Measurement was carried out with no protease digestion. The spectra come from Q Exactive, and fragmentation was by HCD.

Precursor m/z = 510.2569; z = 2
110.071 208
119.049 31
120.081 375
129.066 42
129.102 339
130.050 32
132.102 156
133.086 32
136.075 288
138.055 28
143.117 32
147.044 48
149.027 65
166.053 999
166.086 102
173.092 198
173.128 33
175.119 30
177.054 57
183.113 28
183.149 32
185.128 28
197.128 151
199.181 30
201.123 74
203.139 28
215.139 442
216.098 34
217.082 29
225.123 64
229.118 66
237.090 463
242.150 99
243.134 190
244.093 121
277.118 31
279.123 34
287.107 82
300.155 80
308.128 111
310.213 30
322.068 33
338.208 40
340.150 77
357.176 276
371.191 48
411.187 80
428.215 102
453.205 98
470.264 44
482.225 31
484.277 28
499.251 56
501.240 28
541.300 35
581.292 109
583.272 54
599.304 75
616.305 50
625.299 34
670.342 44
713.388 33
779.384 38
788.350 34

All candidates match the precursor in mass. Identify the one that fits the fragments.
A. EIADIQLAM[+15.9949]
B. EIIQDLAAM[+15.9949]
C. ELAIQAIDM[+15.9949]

Option B. Counting the matched b and y ions gives 4 for A, 6 for B and 2 for C.

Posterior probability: 99%
Annotation: 166.053 [y1 +M[+15.9949]]; 237.090 [y2 +A]; 308.128 [y3 +A]; 243.134 [b2 +EI]; 484.277 [b4 +IQ]; 599.304 [b5 +D]; 173.092 [y2-64]; 713.388 [y7-64]; 225.123 [b2-18]; 338.208 [b3-18]; 581.292 [b5-18]; 215.139 [a2]; 300.155 [int DLA]; 357.176 [int IQD]; 371.191 [int DLAA]; 428.215 [int QDLA]; 470.264 [int IIQD]